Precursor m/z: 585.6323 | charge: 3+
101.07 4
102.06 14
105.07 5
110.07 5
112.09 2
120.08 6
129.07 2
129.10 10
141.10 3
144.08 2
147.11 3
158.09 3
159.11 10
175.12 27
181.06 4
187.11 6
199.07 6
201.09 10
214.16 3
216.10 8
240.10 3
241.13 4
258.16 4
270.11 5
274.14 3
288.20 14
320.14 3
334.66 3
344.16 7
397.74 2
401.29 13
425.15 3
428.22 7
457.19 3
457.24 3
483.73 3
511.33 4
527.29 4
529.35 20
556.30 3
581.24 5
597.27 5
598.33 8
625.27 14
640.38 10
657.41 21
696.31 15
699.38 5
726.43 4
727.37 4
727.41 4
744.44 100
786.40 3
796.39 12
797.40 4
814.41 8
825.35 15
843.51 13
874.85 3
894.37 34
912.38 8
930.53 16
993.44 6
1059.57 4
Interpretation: TRS(ph)TVAESVSQQILR - leaning; else TRST(ph)VAESVSQQILR - doubtful
Organism: Homo sapiens
Precursor neutral mass: 1753.875 Da
Interpreted peaks, taking the likeliest candidate:
101.07 immonium Q
102.06 immonium E
112.09 immonium R-NH3
158.09 y1-NH3
159.11 int(SV-CO)
175.12 y1
187.11 int(SV)
201.09 int(AE)
216.10 int(SQ)
241.13 b2-NH3
258.16 b2
274.14 int(SVS)
288.20 y2
344.16 int(SQQ)
401.29 y3
425.15 b3
428.22 b4-H3PO4
457.24 b9-H3PO4 2+
511.33 y4-H2O
527.29 b5-H3PO4
529.35 y4
597.27 a5
598.33 b6-H3PO4
625.27 b5
640.38 y5-NH3
657.41 y5
696.31 b6
726.43 y6-H2O
727.37 b7-H3PO4
727.41 y6-NH3
744.44 y6
814.41 b8-H3PO4
825.35 b7
843.51 y7
894.37 b8-H2O
912.38 b8
930.53 y8
993.44 b9-H2O
1059.57 y9

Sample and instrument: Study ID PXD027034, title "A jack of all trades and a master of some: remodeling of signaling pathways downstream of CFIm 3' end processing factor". The origin of the sample is Homo sapiens. Conditions of this sample: material: cultured cells (cell line). Tandem mass spectra were obtained on Q Exactive HF.